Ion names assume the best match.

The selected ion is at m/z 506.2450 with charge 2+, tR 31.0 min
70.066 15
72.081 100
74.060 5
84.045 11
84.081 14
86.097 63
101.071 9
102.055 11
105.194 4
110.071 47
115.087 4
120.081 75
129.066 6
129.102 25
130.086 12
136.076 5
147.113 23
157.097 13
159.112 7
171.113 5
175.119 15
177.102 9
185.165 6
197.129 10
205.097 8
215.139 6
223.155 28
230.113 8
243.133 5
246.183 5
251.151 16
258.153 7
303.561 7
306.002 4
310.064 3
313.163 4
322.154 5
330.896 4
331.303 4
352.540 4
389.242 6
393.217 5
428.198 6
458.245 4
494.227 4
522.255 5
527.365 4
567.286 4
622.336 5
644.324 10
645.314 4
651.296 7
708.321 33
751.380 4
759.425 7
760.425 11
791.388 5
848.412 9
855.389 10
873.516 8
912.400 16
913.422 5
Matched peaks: 147.113 y1, 246.183 y2, 393.217 y3, 522.255 y4, 651.296 y5, 708.321 y6, 855.389 y7, 428.198 y7++, 912.400 y8, 157.097 b2, 130.086 y1-NH3, 644.324 y6-CH4SO, 791.388 y7-CH4SO, 848.412 y8-CH4SO, 129.102 a2, 177.102 internal GF-CO, 205.097 internal GF, 72.081 imm(V), 84.045 imm(E-H2O), 84.081 imm(K-NH3), 102.055 imm(E), 120.081 imm(F)
Suggested sequence: VGFGEEM[+15.9949]VK [0.99]
Calculated mass: 1010.4743 Da
Explained intensity: 52%
Bonds covered: 8 of 8
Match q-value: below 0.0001
Protein match: Receptor-type tyrosine-protein phosphatase delta (PTPRD, A0A3Q1LUB1)
Location: 901-909
Taxon: Bos taurus
Precursor neutral mass: 1010.475 Da
Residues the ladder does not order: none

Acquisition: The sample is from Bos taurus. Conditions of this sample: strain: German Holstein; material: kidney cortex and medulla; medium: total mixed ration, 15% crude protein. Protease used: trypsin. The instrument was Q Exactive HF.